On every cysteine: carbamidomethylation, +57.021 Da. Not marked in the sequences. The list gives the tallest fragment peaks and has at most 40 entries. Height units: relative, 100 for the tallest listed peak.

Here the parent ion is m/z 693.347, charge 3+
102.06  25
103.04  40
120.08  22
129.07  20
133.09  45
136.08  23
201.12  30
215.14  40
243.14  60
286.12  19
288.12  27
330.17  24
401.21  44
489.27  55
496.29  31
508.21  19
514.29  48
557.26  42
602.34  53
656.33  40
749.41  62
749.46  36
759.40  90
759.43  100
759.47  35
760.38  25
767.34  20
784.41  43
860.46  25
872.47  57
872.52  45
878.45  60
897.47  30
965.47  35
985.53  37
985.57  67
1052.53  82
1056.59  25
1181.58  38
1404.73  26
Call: LEEGQVQLESSEFLDNLK
Estimated confidence: 0.99
Calculated mass: 2077.0215 Da | Explained intensity: 48% | Cleavages seen: 11 of 17 | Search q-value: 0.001 | Precursor neutral mass: 2077.019 Da | Order not shown by the fragments: L1-E2, E3-Q5, D15-K18
What each peak is: imm E 102.06 | imm F 120.08 | a2 215.14 | b2 243.14 | internal LES 330.17 | y4 489.27 | b5 557.26 | y5 602.34 | b6 656.33 | y6 749.41 | b7-NH3 767.34 | b7 784.41 | y7-H2O 860.46 | y7 878.45 | b8 897.47 | y8 965.47 | y9 1052.53 | y10 1181.58 | y12-H2O 1404.73

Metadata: This one is from Opisthorchis viverrini. The study characterises the proteome of purified 120k extracellular vesicles secreted by adult Opisthorchis viverrini liver flukes. The vesicles were split by sequential extraction into surface peptides released by trypsin shaving, intravesicular cargo proteins and membrane proteins. Cargo and membrane proteins were each run on a gel and cut into five slices. Cleaved with trypsin. What were the spectra measured on? TripleTOF 6600.